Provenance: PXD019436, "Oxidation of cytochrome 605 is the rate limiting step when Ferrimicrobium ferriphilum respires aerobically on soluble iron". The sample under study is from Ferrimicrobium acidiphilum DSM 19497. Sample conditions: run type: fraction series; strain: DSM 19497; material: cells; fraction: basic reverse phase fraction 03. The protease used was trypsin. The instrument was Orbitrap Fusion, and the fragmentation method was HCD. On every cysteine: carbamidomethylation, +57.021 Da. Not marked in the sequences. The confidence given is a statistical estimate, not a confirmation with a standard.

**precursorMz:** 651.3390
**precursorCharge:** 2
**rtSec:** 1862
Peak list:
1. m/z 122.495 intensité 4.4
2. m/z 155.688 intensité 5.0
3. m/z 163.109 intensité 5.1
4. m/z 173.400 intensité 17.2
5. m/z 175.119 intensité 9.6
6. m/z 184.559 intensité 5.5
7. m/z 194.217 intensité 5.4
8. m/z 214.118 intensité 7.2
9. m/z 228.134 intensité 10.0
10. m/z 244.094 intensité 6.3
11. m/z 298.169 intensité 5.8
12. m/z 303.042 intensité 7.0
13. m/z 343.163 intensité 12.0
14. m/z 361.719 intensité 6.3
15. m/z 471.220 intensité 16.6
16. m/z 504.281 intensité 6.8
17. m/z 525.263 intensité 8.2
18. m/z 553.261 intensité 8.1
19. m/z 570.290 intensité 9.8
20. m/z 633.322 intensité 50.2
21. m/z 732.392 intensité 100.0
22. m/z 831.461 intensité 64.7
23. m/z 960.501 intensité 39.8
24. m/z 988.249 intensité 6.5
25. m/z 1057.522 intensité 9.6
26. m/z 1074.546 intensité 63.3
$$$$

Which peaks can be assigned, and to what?
- 175.119: y1
- 504.281: y4
- 633.322: y5
- 732.392: y6
- 831.461: y7
- 960.501: y8
- 1074.546: y9
- 228.134: b3
- 471.220: b5
- 570.290: b6
- 1057.522: y9-NH3
- 553.261: b6-NH3
- 214.118: internal VN
- 244.094: internal NE
- 343.163: internal VNE

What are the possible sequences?
1. GAVNEVVEETVR - 99%

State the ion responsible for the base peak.
The ion y6 accounts for m/z 732.392: the last 6 residues (VEETVR), charge 1+.

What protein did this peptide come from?
Putative multidrug export ATP-binding/permease protein (FEAC_01620, A0A0D8FY70), residues 190 to 201.